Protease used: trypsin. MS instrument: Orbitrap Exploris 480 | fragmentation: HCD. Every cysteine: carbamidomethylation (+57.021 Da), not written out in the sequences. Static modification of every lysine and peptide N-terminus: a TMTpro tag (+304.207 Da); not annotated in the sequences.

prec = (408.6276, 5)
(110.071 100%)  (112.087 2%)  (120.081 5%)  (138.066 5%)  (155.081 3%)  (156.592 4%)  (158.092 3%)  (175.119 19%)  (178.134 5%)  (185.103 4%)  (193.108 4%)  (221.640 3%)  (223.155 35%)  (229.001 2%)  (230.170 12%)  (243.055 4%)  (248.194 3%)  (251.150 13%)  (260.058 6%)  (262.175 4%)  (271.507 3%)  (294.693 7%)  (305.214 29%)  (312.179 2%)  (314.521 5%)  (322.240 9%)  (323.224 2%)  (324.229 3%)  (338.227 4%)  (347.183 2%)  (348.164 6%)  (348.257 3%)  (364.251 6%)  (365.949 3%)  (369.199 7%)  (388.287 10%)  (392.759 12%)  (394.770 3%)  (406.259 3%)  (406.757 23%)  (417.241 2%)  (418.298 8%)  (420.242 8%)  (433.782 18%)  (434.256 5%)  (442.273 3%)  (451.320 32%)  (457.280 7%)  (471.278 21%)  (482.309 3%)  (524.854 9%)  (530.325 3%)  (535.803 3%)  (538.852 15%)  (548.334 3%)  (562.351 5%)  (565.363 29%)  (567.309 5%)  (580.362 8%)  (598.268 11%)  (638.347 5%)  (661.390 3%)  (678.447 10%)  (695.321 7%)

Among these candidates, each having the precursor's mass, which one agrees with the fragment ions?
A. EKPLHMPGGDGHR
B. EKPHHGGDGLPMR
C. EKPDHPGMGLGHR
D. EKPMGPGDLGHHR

A

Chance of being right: 99%
Explained peaks: imm(H) at 110.071; whole tag at 305.214; y1 at 175.119; b2(2+) at 433.782; b4(2+) at 538.852; y6 at 598.268; y3 at 369.199; y7 at 695.321; y7(2+) at 348.164; b1 at 434.256; y2(2+) at 156.592; y3(2+) at 185.103; y1-NH3 at 158.092; a1 at 406.259; b3(2+) at 482.309; y2 at 312.179; imm(R-NH3) at 112.087